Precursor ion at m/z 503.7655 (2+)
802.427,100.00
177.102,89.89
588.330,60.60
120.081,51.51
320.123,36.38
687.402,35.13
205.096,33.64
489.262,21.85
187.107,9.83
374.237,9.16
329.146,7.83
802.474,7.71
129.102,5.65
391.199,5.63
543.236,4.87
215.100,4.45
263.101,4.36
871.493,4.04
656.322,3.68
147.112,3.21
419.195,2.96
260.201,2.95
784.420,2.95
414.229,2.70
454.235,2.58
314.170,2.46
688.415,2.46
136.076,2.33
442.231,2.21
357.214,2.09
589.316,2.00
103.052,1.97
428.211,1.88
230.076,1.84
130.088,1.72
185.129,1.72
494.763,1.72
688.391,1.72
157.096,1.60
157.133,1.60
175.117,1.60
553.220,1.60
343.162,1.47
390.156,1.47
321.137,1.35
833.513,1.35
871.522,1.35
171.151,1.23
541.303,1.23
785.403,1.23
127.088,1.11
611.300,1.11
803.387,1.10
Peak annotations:
120.081,F immonium
129.102,y1-H2O
130.088,y1-NH3
147.112,y1
177.102,a2
187.107,int DV-CO
205.096,b2
215.100,int DV
230.076,int DN
260.201,y2
263.101,int FD
314.170,int DVV
320.123,b3
329.146,int VDN
343.162,int DNI
357.214,y3-NH3
374.237,y3
391.199,a4
419.195,b4
428.211,int VVDN
442.231,int VDNI
489.262,y4
494.763,parent-H2O++
588.330,y5
687.402,y6
784.420,y7-H2O
785.403,y7-NH3
802.427,y7
Best candidate: GFDVVDNIK - 99%
Mods: none
Elemental formula: C45H71N11O15
Theoretical neutral mass: 1005.5131 Da
Error: +3.3 ppm
Bonds covered: 7 of 8
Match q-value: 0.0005
Protein match: Peroxidase (LOC115701306, A0A803QP32)
Protein's organism: Cannabis sativa

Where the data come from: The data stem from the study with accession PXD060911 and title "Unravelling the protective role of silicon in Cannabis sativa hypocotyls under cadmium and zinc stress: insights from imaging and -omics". Species: Cannabis sativa. Sample conditions: material: hypocotyl; treatment: cadmium + silicon. Peptides were generated by digestion with trypsin. MS/MS on TripleTOF 6600, fragmentation by CID.